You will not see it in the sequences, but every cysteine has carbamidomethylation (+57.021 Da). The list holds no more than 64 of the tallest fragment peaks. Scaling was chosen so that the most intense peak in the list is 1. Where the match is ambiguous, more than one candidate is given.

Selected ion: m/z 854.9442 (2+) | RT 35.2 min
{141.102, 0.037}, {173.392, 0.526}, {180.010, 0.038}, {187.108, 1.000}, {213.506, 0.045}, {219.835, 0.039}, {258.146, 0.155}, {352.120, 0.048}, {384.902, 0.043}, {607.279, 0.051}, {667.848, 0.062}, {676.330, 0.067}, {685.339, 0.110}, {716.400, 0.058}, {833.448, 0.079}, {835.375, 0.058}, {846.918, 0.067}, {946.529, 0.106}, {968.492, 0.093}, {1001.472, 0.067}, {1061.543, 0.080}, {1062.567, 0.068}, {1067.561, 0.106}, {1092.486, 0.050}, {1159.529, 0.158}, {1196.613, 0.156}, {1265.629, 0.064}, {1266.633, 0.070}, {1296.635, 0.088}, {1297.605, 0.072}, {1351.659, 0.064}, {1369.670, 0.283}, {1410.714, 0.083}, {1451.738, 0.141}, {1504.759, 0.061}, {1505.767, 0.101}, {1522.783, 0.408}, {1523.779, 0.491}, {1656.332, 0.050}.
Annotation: y2 at 187.108, y3 at 258.146, b12-H2O++ at 667.848, b7 at 833.448, b8 at 946.529, b9 at 1061.543, b11 at 1265.629, b11 iso1 at 1266.633, b13 at 1451.738, b14-H2O at 1504.759, b14-NH3 at 1505.767, b14 at 1522.783, b14 iso1 at 1523.779
Leading candidate: ILKEEGYIDGFSVAPA (confidence 0.90)
Backbone bonds with an ion: 6 of 15
Species: Ferrimicrobium acidiphilum
Observed mass: 1707.874 Da

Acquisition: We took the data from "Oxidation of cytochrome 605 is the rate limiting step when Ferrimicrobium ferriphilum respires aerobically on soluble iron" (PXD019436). Sample species: Ferrimicrobium acidiphilum DSM 19497. Proteins were digested with trypsin. Acquired on Orbitrap Fusion with HCD.